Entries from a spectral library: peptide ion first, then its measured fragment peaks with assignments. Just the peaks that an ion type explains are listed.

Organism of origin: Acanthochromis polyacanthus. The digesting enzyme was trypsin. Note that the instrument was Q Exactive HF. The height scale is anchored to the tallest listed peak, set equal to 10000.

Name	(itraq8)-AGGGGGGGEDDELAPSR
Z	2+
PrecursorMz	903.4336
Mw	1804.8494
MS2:
112.087:493 (R-NH3 immonium)
175.119:2484 (y1)
245.124:479 (y2-NH3)
305.211:1798 (tag ion)
342.177:3380 (y3-NH3)
348.253:1115 (a1)
359.203:4696 (y3)
376.248:10000 (b1)
413.215:636 (y4-NH3)
430.240:2519 (y4)
433.270:2325 (b2)
490.292:1420 (b3)
543.324:2736 (y5)
547.315:839 (b4)
604.332:779 (b5)
654.352:632 (y6-H2O)
661.353:502 (b6)
672.367:6190 (y6)
787.395:4143 (y7)
1019.465:1535 (b10)
1134.497:2355 (b11)
1145.493:510 (y11)
1202.515:720 (y12)
1259.541:601 (y13)
1263.547:1273 (b12)
1316.580:1198 (y14)
1373.598:1523 (y15)
1376.608:614 (b13)
1430.614:5017 (y16)
1447.652:1136 (b14)
Probability correct: 0.99

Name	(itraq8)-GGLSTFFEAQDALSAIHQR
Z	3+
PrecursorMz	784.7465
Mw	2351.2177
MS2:
101.071:2879 (Q immonium)
102.055:2941 (E immonium)
110.072:5742 (H immonium)
175.119:6167 (y1)
200.103:1590 (AQ internal)
244.092:2320 (QD internal)
249.123:1855 (TF internal)
277.119:4215 (FE internal)
303.177:2820 (y2)
305.211:2469 (tag ion)
315.130:3700 (AQD internal)
362.233:1369 (b1)
419.250:1817 (b2)
423.208:1630 (y3-NH3)
440.236:5390 (y3)
532.338:3503 (b3)
553.317:2399 (y4)
601.362:1323 (b4-H2O)
619.369:2555 (b4)
624.359:3532 (y5)
702.409:4895 (b5-H2O)
711.390:10000 (y6)
720.417:5484 (b5)
824.474:4770 (y7)
839.491:2141 (a6)
849.477:2641 (b6-H2O)
867.487:9633 (b6)
895.510:5507 (y8)
1010.535:6877 (y9)
1014.556:3960 (b7)
1138.587:3052 (y10)
1143.599:3419 (b8)
1209.630:2254 (y11)
Probability correct: 0.99